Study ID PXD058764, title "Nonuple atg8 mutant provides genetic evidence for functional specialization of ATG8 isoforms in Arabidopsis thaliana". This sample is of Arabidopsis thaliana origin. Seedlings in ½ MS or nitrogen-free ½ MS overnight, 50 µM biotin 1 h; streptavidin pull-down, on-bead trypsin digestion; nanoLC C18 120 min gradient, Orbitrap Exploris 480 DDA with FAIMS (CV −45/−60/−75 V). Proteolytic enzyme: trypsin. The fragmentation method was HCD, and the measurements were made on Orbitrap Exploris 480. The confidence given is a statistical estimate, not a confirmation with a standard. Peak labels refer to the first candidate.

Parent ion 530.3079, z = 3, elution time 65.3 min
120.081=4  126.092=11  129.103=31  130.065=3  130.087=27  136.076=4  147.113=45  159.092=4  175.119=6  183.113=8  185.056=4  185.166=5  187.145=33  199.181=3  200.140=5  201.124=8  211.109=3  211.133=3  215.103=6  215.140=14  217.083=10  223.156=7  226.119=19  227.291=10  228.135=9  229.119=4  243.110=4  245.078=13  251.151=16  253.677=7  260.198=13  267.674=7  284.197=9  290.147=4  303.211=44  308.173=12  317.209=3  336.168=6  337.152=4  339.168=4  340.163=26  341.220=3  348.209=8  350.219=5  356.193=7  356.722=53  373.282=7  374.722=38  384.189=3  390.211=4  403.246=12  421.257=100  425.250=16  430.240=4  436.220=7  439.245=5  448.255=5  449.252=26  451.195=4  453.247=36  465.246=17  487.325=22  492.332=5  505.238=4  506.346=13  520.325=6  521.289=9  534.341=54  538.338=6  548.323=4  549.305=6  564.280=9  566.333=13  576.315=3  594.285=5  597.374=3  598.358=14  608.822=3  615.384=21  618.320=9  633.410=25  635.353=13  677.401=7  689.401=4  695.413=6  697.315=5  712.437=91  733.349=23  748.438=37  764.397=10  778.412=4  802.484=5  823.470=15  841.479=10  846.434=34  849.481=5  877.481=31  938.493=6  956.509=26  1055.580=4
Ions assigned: 147.113 = y1, 260.198 = y2, 373.282 = y3, 187.145 = y3++, 487.325 = y4, 615.384 = y5, 712.437 = y6, 356.722 = y6++, 841.479 = y7, 956.509 = y8, 1055.580 = y9, 284.197 = b2, 421.257 = b3, 211.133 = b3++, 534.341 = b4, 267.674 = b4++, 633.410 = b5, 317.209 = b5++, 748.438 = b6, 374.722 = b6++, 877.481 = b7, 439.245 = b7++, 608.822 = b10++, 129.103 = y1-H2O, 130.087 = y1-NH3, 598.358 = y5-NH3, 695.413 = y6-NH3, 348.209 = y6-NH3++, 823.470 = y7-H2O, 938.493 = y8-H2O, 576.315 = y10-NH3++, 403.246 = b3-H2O, 430.240 = b7-H2O++, 506.346 = a4, 849.481 = a7, 200.140 = internal NL-CO, 215.103 = internal VD, 217.083 = internal DE-CO, 223.156 = internal HL-CO, 226.119 = internal PQ, 228.135 = internal NL, 243.110 = internal QN, 245.078 = internal DE, 251.151 = internal HL, 308.173 = internal K[Acetyl]H, 340.163 = internal PQN, 341.220 = internal NLI, 350.219 = internal HLV, 356.193 = internal QNL, 453.247 = internal PQNL, 465.246 = internal HLVD, 520.325 = internal K[Acetyl]HLV, 566.333 = internal PQNLI, 126.092 = imm K(ac)-NH3
Top hit: LK[Acetyl]HLVDEPQNLIK [65%]; alternatively [Acetyl]-LKHLVDEPQNLIK [20%]
Positional isomers that this scan does not fully resolve.
Neutral mass: 1587.902 Da